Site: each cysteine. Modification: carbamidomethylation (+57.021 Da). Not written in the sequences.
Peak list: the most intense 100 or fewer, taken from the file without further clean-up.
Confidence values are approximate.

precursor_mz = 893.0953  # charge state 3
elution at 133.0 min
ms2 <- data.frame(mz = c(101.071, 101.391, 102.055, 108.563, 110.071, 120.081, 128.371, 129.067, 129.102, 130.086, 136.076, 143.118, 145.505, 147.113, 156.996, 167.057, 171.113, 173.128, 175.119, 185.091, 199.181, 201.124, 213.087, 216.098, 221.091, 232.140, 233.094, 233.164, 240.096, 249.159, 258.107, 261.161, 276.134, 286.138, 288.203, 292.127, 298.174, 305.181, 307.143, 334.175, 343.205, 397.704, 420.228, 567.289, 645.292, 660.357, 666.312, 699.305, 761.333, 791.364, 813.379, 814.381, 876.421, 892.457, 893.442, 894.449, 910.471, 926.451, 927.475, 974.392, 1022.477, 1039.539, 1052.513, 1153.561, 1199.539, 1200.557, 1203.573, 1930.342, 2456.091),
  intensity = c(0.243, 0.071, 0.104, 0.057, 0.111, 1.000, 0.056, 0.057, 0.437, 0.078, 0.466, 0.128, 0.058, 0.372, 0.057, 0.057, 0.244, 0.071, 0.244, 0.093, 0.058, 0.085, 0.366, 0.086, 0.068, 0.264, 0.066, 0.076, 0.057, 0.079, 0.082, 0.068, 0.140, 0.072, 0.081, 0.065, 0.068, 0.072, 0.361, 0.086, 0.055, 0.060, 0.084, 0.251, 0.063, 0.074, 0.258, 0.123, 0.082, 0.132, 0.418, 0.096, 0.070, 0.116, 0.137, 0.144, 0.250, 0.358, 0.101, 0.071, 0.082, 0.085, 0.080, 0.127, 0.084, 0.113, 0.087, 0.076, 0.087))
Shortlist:
1. QFKEQFPDISQESDSPFVFICK with an M+1 precursor | very likely
Modified residues: only the fixed ones; Molecular formula: C122H178N28O38S; Calculated monoisotopic mass: 2675.2578 Da; Bond coverage: 5 of 21; Protein match: Activating signal cointegrator 1 (TRIP4, Q15650); Species: Homo sapiens; Neutral mass: 2676.264 Da (M+1 peak); Order taken from the database: Q1-F2, K3-V18
Labelled peaks: 120.081 Imm-F | 129.102 y1-H2O | 147.113 y1 | 307.143 y2 | 666.312 b11-NH3++ | 567.289 y4 | 101.071 a1 | 276.134 b2 | 791.364 b6-NH3 | 102.055 Imm-E | 1203.573 b10-NH3 | 420.228 y3 | 130.086 y1-NH3

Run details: Sample organism: Homo sapiens. Conditions of this sample: strain: primary erythroid progenitor (CFU-E) cells; material: whole cell lysate; clinical group: healthy donor; treatment: unstimulated, growth factor deprived; method: label-free LC-MS/MS, Q Exactive. Proteins were digested with trypsin. Spectra were acquired by HCD fragmentation.